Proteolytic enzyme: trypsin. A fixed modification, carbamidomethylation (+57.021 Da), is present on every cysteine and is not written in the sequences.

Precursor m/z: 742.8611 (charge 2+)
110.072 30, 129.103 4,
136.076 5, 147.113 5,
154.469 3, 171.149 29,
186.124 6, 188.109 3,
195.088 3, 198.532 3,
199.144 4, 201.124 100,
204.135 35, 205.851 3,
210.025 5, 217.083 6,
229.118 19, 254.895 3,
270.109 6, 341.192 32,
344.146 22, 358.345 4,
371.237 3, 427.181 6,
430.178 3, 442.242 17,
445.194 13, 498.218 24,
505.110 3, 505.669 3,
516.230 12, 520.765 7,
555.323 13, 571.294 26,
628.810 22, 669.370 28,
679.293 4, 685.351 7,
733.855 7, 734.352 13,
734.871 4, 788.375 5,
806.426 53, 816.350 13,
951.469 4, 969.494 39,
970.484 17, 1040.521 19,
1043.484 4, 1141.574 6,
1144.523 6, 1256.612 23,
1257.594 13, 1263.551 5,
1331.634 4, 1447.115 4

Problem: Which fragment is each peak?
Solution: 147.11 -> y1 +K | 204.14 -> y2 +G | 341.19 -> y3 +H | 442.24 -> y4 +T | 555.32 -> y5 +L | 669.37 -> y6 +N | 806.43 -> y7 +H | 969.49 -> y8 +Y | 1040.52 -> y9 +A | 520.77 -> y9++ | 1141.57 -> y10 +T | 571.29 -> y10++ | 1256.61 -> y11 +D | 628.81 -> y11++ | 685.35 -> y12++ +I | 229.12 -> b2 +DI | 344.15 -> b3 +D | 445.19 -> b4 +T | 516.23 -> b5 +A | 679.29 -> b6 +Y | 816.35 -> b7 +H | 1043.48 -> b9 +NL | 1144.52 -> b10 +T | 129.10 -> y1-H2O | 186.12 -> y2-H2O | 951.47 -> y8-H2O | 427.18 -> b4-H2O | 498.22 -> b5-H2O | 1263.55 -> b11-H2O | 201.12 -> a2 | 733.86 -> precursor-H2O++ | 734.35 -> precursor-NH3++ | 195.09 -> HG internal | 217.08 -> DT internal | 110.07 -> imm. H | 136.08 -> imm. Y

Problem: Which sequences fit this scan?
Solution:
  DIDTAYHNLTHGK	confident, 99%

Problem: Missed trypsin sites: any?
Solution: No, none.

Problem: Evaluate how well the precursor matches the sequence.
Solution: The calculated value is m/z 742.8601, and the resulting error is +1.4 ppm.

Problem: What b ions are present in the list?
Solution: b2, b3, b4, b5, b6, b7, b9 and b10.